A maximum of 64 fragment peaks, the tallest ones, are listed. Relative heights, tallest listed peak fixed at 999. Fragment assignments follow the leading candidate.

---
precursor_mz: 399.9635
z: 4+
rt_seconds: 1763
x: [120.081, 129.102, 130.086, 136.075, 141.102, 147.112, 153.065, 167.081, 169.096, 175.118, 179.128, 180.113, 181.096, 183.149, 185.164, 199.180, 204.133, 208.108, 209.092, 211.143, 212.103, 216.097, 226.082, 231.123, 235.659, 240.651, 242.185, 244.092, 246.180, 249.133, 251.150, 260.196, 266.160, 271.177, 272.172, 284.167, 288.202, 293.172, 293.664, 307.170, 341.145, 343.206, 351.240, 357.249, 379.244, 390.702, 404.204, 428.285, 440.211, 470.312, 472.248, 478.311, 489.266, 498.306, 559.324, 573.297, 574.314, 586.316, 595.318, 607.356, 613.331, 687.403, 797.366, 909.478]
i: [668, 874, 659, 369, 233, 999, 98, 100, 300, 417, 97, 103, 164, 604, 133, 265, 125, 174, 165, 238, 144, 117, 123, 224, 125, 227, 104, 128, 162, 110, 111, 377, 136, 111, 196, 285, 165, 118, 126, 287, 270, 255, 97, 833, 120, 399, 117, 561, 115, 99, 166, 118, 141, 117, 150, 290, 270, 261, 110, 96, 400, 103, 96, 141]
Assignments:
147.11,y1 +K
260.20,y2 +L
357.25,y3 +P
179.13,y3++
428.29,y4 +A
559.32,y5 +M
266.16,b2 +KH
379.24,b3 +L
478.31,b4 +V
607.36,b5 +E
909.48,b8 +STN
129.10,y1-H2O
130.09,y1-NH3
242.19,y2-H2O
249.13,b2-NH3
First choice: KHLVESTNEMAPLK - near certain
Elemental formula: C69H117N19O22S | Theoretical neutral mass: 1595.8341 Da | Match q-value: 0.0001 | Organism: Mus musculus | Measured neutral mass: 1595.825 Da | Order not shown by the fragments: K1-H2, S6-N8

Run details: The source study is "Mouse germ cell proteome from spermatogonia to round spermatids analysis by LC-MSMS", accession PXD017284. The sample was obtained from Mus musculus. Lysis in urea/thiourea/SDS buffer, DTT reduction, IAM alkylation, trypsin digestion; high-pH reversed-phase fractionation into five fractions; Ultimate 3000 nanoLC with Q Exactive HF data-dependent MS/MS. Sample details: material: male germ cells; fraction: fraction 2. Protease for the digest: trypsin. MS instrument: Q Exactive HF | fragmentation: HCD.